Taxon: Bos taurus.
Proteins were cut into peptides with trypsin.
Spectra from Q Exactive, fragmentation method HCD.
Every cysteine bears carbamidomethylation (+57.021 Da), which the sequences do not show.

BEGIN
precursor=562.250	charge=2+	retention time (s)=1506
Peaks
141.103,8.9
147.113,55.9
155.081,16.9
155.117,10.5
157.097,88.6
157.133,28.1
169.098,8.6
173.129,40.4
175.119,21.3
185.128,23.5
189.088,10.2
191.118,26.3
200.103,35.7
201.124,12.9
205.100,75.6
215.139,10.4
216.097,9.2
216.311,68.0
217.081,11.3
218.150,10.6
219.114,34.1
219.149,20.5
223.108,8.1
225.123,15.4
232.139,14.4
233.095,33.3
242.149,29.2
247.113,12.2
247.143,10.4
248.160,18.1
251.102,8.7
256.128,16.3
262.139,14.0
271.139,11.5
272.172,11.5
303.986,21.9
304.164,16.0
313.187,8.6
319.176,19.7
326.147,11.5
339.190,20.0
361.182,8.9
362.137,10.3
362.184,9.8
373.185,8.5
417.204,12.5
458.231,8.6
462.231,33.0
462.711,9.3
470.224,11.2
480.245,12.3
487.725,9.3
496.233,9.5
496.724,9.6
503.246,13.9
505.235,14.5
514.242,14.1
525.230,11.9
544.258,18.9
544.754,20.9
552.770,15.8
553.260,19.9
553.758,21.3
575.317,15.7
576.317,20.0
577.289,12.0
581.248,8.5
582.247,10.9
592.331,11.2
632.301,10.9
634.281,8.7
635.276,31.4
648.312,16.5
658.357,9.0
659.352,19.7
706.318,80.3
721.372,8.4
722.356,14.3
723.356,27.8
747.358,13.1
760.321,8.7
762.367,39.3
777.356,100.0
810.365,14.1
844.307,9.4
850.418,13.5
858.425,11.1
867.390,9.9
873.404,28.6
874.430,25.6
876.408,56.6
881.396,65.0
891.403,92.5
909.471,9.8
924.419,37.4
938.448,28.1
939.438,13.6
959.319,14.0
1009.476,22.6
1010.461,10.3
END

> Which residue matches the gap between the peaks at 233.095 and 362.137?
They sit 129.042 apart, and that matches glutamate (E) (residue mass 129.043).

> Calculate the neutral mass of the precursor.
The neutral mass is 1122.485 Da, from (m/z − 1.00728) × 2.

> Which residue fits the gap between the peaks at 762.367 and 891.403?
That is a gap of 129.036, so it matches glutamate (E) (residue mass 129.043).

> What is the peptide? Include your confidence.
1. TMENADSLDK - near certain, 99%

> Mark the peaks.
147.113 y1, 205.100 a2, 233.095 b2, 262.139 y2, 362.137 b3, 577.289 y5, 648.312 y6, 762.367 y7, 891.403 y8

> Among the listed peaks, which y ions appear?
y1, y2, y5, y6, y7 and y8.

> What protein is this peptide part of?
Paired amphipathic helix protein Sin3a (SIN3A, F1MTR3), residues 1161 to 1170.

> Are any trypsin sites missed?
Missed sites: 0.

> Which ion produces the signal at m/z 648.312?
mz=648.312; ion=y6; description=the last 6 residues (ADSLDK), charge 1+